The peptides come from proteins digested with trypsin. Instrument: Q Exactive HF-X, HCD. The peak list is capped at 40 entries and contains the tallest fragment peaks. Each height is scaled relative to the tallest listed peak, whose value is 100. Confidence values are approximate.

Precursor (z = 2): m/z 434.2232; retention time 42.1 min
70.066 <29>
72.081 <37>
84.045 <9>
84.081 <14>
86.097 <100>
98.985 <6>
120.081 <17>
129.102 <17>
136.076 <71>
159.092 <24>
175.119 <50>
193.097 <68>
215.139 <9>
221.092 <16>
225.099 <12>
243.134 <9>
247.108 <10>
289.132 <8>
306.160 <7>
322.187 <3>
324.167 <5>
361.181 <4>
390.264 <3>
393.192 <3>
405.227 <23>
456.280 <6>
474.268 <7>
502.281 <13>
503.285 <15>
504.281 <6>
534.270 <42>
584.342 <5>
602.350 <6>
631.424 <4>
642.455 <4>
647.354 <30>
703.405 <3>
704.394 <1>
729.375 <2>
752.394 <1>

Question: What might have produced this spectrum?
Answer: GYIEVMR - 99%

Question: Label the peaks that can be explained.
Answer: 72.081 = V immonium, 84.045 = E-H2O immonium, 86.097 = L/I immonium, 136.076 = Y immonium, 175.119 = y1, 193.097 = a2, 215.139 = internal IE-CO, 221.092 = b2, 243.134 = internal IE, 289.132 = y2-NH3, 306.160 = y2, 405.227 = y3, 534.270 = y4, 647.354 = y5

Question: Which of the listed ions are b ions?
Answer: b2.

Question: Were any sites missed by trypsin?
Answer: No.